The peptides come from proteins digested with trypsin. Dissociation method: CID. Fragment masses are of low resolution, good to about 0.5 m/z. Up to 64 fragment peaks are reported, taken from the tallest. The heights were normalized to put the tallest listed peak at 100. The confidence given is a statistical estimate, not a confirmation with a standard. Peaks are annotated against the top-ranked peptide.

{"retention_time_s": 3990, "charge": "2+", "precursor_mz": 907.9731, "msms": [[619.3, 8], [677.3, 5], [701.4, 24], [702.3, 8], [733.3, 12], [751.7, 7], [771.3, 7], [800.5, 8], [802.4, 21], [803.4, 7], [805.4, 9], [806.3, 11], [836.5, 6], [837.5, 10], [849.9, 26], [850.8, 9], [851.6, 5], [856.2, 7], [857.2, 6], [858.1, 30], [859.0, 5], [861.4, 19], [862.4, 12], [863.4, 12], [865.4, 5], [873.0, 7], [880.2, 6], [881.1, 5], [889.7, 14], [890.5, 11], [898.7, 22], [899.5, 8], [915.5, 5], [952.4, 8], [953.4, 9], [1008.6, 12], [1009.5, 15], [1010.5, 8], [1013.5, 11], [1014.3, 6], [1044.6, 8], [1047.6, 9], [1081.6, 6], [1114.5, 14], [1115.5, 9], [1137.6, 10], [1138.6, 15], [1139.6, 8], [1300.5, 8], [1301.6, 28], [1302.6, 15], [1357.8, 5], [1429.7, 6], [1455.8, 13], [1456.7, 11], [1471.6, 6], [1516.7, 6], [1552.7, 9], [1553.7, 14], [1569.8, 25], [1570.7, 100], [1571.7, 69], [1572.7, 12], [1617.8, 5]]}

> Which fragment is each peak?
y7 at 701.4 | y7 isotope at 702.3 | b7 at 771.3 | y8 at 802.4 | y8 isotope at 803.4 | y9 at 915.5 | b9 at 1013.5 | b9 isotope at 1014.3 | y10 at 1044.6 | b10 at 1114.5 | y13 at 1357.8

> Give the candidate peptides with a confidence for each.
DQDVELAELTPTTAALK
Conf.: 99%

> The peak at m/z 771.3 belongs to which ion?
The peak at m/z 771.3 is the ion b7, which here means the first 7 residues (DQDVELA), charge 1+.

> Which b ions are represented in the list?
b7, b9 and b10.

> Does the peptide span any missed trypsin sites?
None were missed.

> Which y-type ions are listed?
y7, y8, y9, y10 and y13.